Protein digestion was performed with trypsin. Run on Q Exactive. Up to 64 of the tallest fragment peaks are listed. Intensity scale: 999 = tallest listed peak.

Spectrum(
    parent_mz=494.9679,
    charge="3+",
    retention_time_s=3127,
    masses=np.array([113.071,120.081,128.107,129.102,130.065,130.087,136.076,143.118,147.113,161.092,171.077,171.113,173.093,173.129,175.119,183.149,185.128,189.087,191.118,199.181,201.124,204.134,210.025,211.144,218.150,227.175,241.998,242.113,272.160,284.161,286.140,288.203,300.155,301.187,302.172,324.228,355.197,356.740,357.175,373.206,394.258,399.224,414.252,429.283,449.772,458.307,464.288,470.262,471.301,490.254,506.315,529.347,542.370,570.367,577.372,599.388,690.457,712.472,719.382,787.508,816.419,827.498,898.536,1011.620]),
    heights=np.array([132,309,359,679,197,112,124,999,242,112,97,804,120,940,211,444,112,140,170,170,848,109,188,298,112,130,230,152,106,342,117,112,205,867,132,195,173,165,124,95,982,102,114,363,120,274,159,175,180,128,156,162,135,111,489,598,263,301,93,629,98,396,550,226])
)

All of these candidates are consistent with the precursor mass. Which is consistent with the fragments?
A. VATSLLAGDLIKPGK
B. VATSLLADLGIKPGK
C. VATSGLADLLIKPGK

Answer: B, VATSLLADLGIKPGK. b and y ion matches: 13 for A, 16 for B and 7 for C.

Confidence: 99%
Marked peaks: 129.102 is y1-H2O, 130.087 is y1-NH3, 143.118 is a2, 147.113 is y1, 171.113 is b2, 204.134 is y2, 272.160 is b3, 284.161 is y3-NH3, 286.140 is internal DLG, 300.155 is internal LAD, 301.187 is y3, 302.172 is internal TSL, 356.740 is y7²⁺, 357.175 is internal ADLG, 373.206 is internal ATSL, 399.224 is internal DLGI, 414.252 is y8²⁺, 429.283 is y4, 449.772 is y9²⁺, 506.315 is y10²⁺, 542.370 is y5, 599.388 is y6, 712.472 is y7, 827.498 is y8, 898.536 is y9, 1011.620 is y10